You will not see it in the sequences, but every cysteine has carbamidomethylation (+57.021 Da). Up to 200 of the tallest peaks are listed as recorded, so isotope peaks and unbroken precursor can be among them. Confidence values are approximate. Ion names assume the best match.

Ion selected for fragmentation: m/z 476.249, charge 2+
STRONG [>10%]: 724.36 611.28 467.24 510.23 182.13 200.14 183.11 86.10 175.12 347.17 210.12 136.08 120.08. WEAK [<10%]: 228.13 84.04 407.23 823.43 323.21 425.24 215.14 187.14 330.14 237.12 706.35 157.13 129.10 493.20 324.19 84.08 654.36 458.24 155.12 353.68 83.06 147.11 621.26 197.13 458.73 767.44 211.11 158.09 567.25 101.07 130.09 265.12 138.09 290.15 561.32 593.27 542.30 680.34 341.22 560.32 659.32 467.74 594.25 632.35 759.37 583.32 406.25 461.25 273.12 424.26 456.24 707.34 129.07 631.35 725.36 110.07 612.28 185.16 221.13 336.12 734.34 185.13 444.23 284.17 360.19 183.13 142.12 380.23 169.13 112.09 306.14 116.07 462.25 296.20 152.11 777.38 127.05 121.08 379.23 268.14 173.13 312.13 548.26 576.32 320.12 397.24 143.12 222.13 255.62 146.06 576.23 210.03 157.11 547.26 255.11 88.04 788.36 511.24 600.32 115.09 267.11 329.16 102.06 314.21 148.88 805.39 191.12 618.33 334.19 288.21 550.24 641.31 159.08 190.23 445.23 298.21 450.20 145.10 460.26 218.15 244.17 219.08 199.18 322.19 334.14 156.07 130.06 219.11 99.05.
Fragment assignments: [(175.12, "y1 +R"), (290.15, "y2 +D"), (347.17, "y3 +G"), (510.23, "y4 +Y"), (255.62, "y4 2+"), (611.28, "y5 +T"), (306.14, "y5 2+"), (724.36, "y6 +L"), (823.43, "y7 +V"), (228.13, "b2 +QV"), (341.22, "b3 +L"), (777.38, "b7"), (157.11, "y1-H2O"), (158.09, "y1-NH3"), (273.12, "y2-NH3"), (329.16, "y3-H2O"), (330.14, "y3-NH3"), (493.20, "y4-NH3"), (593.27, "y5-H2O"), (594.25, "y5-NH3"), (706.35, "y6-H2O"), (707.34, "y6-NH3"), (353.68, "y6-H2O 2+"), (210.12, "b2-H2O"), (211.11, "b2-NH3"), (323.21, "b3-H2O"), (324.19, "b3-NH3"), (424.26, "b4-H2O"), (425.24, "b4-NH3"), (759.37, "b7-H2O"), (101.07, "a1"), (200.14, "a2"), (467.24, "p-H2O 2+"), (187.14, "internal-LT-CO"), (197.13, "internal-LT-H2O"), (215.14, "internal-LT"), (237.12, "internal-TY-CO"), (265.12, "internal-TY"), (296.20, "internal-VLT-H2O"), (314.21, "internal-VLT"), (336.12, "internal-YGD"), (84.04, "Imm-Q-NH3"), (86.10, "Imm-L/I"), (88.04, "Imm-D"), (112.09, "Imm-R-NH3"), (136.08, "Imm-Y"), (467.74, "p-H2O 2+ isotope"), (511.24, "y4 isotope"), (612.28, "y5 isotope"), (725.36, "y6 isotope")]
Top hit: QVLTYGDR
Conf.: 0.99
Molecular formula: C41H66N12O14
Calculated mass: 950.4821 Da
Intensity explained: 70%
Cleavages seen: 7 of 7
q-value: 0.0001
Species: Pisum sativum
Order taken from the database: none
Probably co-isolated: ALIAAVEHK/2 at m/z 476.28, with y1 147.11, b2 185.13, y2 284.17, b3 298.21, y5 583.32, y6 654.36, y7 767.44

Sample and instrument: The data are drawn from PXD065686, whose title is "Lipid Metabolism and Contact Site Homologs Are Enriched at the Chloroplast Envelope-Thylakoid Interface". The analysed material came from Lathyrus oleraceus. Recorded for this sample: material: chloroplast membrane fraction; extract: sucrose gradient membrane fraction, in-gel tryptic digest. Enzyme: trypsin. Run on Orbitrap Eclipse.